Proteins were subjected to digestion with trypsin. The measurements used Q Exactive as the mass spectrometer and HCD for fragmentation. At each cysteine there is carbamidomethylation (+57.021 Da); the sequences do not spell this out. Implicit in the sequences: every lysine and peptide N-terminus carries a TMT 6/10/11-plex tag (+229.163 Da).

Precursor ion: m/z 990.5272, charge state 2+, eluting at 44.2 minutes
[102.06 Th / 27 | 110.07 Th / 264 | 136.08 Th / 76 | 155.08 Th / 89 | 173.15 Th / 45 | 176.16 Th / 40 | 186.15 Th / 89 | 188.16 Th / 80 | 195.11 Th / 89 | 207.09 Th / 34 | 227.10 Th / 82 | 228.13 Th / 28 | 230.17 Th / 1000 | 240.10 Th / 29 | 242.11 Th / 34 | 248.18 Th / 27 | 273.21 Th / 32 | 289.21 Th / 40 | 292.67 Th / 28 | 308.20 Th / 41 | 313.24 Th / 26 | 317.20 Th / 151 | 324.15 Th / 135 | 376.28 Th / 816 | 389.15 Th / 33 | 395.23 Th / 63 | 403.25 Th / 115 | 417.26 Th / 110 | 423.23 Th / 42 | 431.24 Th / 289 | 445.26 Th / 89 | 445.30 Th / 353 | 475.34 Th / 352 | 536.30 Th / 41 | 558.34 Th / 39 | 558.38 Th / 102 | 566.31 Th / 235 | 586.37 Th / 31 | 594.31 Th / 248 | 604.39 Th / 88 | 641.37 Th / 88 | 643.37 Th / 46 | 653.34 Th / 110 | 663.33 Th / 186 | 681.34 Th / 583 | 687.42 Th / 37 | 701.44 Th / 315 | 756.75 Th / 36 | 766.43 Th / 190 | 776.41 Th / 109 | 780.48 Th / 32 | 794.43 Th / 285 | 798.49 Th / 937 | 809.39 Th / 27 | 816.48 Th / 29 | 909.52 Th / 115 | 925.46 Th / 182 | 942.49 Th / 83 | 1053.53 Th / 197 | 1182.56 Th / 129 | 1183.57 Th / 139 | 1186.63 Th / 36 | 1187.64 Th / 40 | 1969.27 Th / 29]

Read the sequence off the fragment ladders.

Converting the precursor at m/z 990.5272 (2+) to neutral mass gives 1979.040 Da.

Starting from water plus a proton (19.018), the y series reads from the C-terminus:
y1 376.28: +357.26 = K(+229.16)
y2 475.34: +99.06 = V
y3 604.39: +129.05 = E
y4 701.44: +97.05 = P
y5 798.49: +97.05 = P
y? 1186.63: +388.14 = a gap, left open
MH+ - last y ion: 793.42 = a gap, left open

Reading the b ions from the N-terminus, with a proton (1.007) as the start:
b1 317.20: +316.19 = S with the terminal +229.16
b2 431.24: +114.04 = N
b3 594.31: +163.07 = Y
b4 681.34: +87.03 = S
b5 794.43: +113.09 = L/I
b6 925.46: +131.03 = M
b7 1053.53: +128.07 = Q
b8 1182.56: +129.03 = E

The matched peptide reads SNYSIMQEPPEVK and has a calculated mass of 1979.044 Da. The masses do not tell L from I, so that choice is not read from the ladders.

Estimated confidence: 99%
Peak assignments:
| m/z | ion |
|---|---|
| 230.17 | intact tag |
| 798.49 | y_5 |
| 376.28 | y_1 |
| 681.34 | b_4 |
| 475.34 | y_2 |
| 701.44 | y_4 |
| 431.24 | b_2 |
| 794.43 | b_5 |
| 594.31 | b_3 |
| 566.31 | a_3 |
| 1053.53 | b_7 |
| 766.43 | a_5 |
| 663.33 | b_4-H2O |
| 925.46 | b_6 |
| 317.20 | b_1 |
| 1183.57 | b_8 iso1 |
| 324.15 | internal-EPP |
| 1182.56 | b_8 |
| 403.25 | a_2 |
| 909.52 | y_6-H2O |
| 653.34 | a_4 |
| 776.41 | b_5-H2O |
| 195.11 | internal-PP |
| 604.39 | y_3 |
| 227.10 | internal-EP |
| 136.08 | immonium Y |
| 423.23 | internal-PPEV |
| 1187.64 | y_8 iso1 |
| 289.21 | a_1 |
| 1186.63 | y_8 |
| 389.15 | internal-MQE |
| 780.48 | y_5-H2O |
| 586.37 | y_3-H2O |
| 102.06 | immonium E |